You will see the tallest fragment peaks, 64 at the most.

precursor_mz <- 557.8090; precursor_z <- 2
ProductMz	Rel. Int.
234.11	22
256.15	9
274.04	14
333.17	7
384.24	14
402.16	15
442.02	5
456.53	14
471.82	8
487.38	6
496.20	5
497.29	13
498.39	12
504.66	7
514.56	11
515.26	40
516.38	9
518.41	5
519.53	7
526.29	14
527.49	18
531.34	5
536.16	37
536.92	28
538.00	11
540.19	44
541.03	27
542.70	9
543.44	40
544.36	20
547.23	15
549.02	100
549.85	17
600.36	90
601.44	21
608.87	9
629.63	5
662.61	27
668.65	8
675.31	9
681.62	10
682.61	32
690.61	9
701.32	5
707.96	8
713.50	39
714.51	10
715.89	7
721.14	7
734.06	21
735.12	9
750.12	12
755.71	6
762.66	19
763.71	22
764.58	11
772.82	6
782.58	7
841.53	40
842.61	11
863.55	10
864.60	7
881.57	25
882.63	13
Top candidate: (+57.02)-DTQIGPLVSK
Conf.: 70%
Competing matches: D(+57.02)TQIGPLVSK - 15%
Too few site-determining ions to place the modification firmly.
Source protein: Putative aldehyde dehydrogenase DhaS (dhaS, O34660)
Residues: 336-345
Taxon: Bacillus subtilis
Interpreted peaks, taking the likeliest candidate: 234.11 (y2) | 333.17 (y3) | 543.44 (y5) | 600.36 (y6) | 713.50 (y7) | 841.53 (y8) | 471.82 (y9++) | 274.04 (b2) | 402.16 (b3) | 515.26 (b4) | 782.58 (b7) | 881.57 (b8) | 256.15 (b2-H2O) | 384.24 (b3-H2O) | 497.29 (b4-H2O) | 863.55 (b8-H2O) | 487.38 (a4) | 549.02 (precursor-H2O++) | 516.38 (b4 isotope) | 601.44 (y6 isotope) | 714.51 (y7 isotope) | 842.61 (y8 isotope) | 882.63 (b8 isotope)

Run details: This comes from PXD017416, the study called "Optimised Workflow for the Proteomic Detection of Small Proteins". Origin (species): Bacillus subtilis subsp. subtilis str. 168. Sample details: strain: 168 trp+; material: cells; extract: Lys-C digest; method: LTQ Orbitrap Elite, CID. Frag. method: CID. MS2 resolution: low (0.5 m/z tolerance).